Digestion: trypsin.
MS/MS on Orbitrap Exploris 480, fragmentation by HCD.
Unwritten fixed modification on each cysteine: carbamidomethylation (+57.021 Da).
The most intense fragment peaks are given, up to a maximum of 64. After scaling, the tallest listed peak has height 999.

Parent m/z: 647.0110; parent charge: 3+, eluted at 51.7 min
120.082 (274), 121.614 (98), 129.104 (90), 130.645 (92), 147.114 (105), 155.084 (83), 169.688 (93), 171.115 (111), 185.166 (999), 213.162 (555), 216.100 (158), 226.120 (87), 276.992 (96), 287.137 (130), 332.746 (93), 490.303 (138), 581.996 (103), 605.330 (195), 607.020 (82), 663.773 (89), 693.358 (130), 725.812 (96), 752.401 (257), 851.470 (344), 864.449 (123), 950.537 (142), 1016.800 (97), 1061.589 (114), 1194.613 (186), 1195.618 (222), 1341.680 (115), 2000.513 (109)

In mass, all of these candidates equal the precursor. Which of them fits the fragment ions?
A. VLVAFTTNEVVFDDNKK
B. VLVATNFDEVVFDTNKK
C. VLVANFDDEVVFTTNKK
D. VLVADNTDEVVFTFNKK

Choice B (VLVATNFDEVVFDTNKK).

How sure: secure, 99%
Identified fragments: 147.114 is y1; 490.303 is y4; 605.330 is y5; 752.401 is y6; 851.470 is y7; 950.537 is y8; 1194.613 is y10; 1341.680 is y11; 213.162 is b2; 129.104 is y1-H2O; 185.166 is a2; 171.115 is internal-VA; 216.100 is internal-TN; 287.137 is internal-ATN; 120.082 is F immonium; 1195.618 is y10 isotope